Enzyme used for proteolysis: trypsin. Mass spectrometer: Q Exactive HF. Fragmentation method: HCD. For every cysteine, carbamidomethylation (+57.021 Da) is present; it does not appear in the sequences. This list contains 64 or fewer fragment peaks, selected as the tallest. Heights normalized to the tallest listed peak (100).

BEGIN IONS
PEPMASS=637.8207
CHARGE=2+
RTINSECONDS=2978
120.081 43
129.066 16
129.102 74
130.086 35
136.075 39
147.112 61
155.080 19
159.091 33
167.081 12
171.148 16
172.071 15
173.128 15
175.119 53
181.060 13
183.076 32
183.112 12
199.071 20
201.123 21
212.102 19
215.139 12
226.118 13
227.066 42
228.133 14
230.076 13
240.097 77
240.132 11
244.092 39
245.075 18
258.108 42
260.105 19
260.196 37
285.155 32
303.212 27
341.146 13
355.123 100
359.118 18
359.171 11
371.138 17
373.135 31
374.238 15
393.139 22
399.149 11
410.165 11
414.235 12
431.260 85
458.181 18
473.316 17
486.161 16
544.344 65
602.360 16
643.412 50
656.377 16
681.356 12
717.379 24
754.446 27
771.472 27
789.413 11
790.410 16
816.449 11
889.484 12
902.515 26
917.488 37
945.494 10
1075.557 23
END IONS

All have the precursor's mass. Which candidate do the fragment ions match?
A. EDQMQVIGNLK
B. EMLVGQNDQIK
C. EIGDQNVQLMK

EDQMQVIGNLK (A). In terms of matched b and y ions, the counts are 10 for A, 2 for B and 1 for C.

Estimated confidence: 99%
Assigned peaks:
355.123 → b3-H2O
431.260 → y4
129.102 → y1-H2O
544.344 → y5
147.112 → y1
643.412 → y6
227.066 → b2-H2O
260.196 → y2
130.086 → y1-NH3
285.155 → int IGN
373.135 → b3
754.446 → y7-NH3
771.472 → y7
902.515 → y8
245.075 → b2
486.161 → b4-H2O
374.238 → y3
414.235 → y4-NH3
359.171 → int MQV